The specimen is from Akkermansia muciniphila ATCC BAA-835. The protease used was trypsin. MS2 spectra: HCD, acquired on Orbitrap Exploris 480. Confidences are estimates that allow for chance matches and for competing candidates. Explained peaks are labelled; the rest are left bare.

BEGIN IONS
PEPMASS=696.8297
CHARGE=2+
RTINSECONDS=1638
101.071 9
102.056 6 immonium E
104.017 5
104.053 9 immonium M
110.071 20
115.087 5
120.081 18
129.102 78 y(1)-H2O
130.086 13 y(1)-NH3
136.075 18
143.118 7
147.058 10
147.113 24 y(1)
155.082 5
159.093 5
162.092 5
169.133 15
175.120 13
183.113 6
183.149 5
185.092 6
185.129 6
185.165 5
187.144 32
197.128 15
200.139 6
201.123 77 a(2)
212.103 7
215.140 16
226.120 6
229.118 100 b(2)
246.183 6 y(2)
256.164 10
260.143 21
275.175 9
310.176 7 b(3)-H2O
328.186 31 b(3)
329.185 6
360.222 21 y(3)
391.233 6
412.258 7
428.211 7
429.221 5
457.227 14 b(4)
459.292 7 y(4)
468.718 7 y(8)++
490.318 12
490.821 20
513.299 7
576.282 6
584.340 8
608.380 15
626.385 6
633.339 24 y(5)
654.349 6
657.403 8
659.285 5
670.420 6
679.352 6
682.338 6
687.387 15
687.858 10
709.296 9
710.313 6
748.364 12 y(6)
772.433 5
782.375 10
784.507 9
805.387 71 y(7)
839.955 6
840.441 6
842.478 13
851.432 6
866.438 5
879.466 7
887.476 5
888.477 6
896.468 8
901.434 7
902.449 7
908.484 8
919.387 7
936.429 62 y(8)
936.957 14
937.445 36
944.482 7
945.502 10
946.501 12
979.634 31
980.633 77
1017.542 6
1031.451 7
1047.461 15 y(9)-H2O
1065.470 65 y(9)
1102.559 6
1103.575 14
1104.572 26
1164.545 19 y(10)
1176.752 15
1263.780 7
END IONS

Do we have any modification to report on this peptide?
Yes, the peptide is modified: propionamide on C8.

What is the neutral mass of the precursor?
1391.645 Da, where the mass equals 2 times (m/z − 1.00728).

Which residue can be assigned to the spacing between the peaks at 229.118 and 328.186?
A difference of 99.068 is observed; it matches valine (V), residue mass 99.068.

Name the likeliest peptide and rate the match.
1. DLVEMGDC[+71.0371]VNVK (90%)

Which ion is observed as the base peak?
For m/z 229.118, the assignment is b(2): the first 2 residues (DL), charge 1+.

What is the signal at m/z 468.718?
m/z 468.718, ion y(8)++, the last 8 residues (MGDCVNVK), charge 2+.

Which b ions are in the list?
b2, b3 and b4.

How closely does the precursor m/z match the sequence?
The calculated m/z equals 696.8285; accordingly, the error equals +1.7 ppm.